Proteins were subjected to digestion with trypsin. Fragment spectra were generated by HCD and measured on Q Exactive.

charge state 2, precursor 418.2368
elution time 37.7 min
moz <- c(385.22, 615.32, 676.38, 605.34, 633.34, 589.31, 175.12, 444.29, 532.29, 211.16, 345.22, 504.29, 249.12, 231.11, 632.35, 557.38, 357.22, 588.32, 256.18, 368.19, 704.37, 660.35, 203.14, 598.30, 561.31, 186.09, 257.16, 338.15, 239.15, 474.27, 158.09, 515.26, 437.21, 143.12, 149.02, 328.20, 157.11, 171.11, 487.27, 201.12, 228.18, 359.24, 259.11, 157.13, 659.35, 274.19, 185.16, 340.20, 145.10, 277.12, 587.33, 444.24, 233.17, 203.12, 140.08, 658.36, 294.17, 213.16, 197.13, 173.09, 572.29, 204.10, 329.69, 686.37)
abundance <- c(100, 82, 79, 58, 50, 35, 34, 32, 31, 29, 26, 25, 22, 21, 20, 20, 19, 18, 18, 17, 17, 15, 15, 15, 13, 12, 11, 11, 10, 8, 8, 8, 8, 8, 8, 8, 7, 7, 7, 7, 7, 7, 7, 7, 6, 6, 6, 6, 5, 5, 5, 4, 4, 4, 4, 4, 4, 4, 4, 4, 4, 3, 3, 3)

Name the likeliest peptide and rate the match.
RVEFTAL
Conf.: 0.95

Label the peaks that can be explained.
b3 at 385.22; b5-H2O at 615.32; a6 at 676.38; a5 at 605.34; b5 at 633.34; b4 at 532.29; a4 at 504.29; a3 at 357.22; b2 at 256.18; b3-NH3 at 368.19; b6 at 704.37; y2 at 203.14; b2-NH3 at 239.15; b4-NH3 at 515.26; a2 at 228.18; b6-H2O at 686.37

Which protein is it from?
Protein ecm33 (MMYC01_201119, A0A175WE26), residues 104 to 110.

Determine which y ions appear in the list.
y2.

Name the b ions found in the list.
b2, b3, b4, b5 and b6.

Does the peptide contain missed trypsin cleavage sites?
The enzyme failed to cut after R1, giving a count of 1.